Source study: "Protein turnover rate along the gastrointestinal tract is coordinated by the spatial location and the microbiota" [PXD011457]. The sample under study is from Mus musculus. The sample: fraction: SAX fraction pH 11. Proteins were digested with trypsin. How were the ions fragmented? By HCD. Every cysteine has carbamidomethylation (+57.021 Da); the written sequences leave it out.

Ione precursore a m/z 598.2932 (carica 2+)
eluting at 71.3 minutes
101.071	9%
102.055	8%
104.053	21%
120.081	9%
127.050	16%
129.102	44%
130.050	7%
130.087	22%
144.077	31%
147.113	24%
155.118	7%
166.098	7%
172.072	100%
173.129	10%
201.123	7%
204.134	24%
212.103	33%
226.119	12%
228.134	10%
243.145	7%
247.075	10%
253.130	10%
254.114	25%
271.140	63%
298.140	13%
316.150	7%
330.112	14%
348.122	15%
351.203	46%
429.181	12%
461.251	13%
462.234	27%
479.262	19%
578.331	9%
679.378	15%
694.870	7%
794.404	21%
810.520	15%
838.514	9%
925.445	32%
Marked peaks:
- 101.071: Q immonium
- 104.053: M immonium
- 120.081: F immonium
- 129.102: y(1)-H2O
- 130.087: y(1)-NH3
- 144.077: a(2)
- 147.113: y(1)
- 172.072: b(2)
- 173.129: int(TV-CO)
- 201.123: int(TV)
- 204.134: y(2)
- 228.134: int(VQ)
- 243.145: a(3)
- 247.075: int(MD)
- 253.130: b(3)-H2O
- 254.114: b(3)-NH3
- 271.140: b(3)
- 298.140: int(DTV-H2O)
- 316.150: int(DTV)
- 330.112: int(MDT-H2O)
- 348.122: int(MDT)
- 351.203: y(3)
- 461.251: y(4)-H2O
- 462.234: y(4)-NH3
- 479.262: y(4)
- 578.331: y(5)
- 679.378: y(6)
- 794.404: y(7)
- 925.445: y(8)
Proposed peptides:
- NGVMDTVQFGK (prob. 99%)
Mods: none
Chemical formula: C51H82N14O17S
Monoisotopic mass: 1194.5703 Da
Precursor mass error: +1.3 ppm
Intensity explained: 83%
Bonds covered: 9 of 10
Protein: MICOS complex subunit Mic27 (Apool, Q78IK4)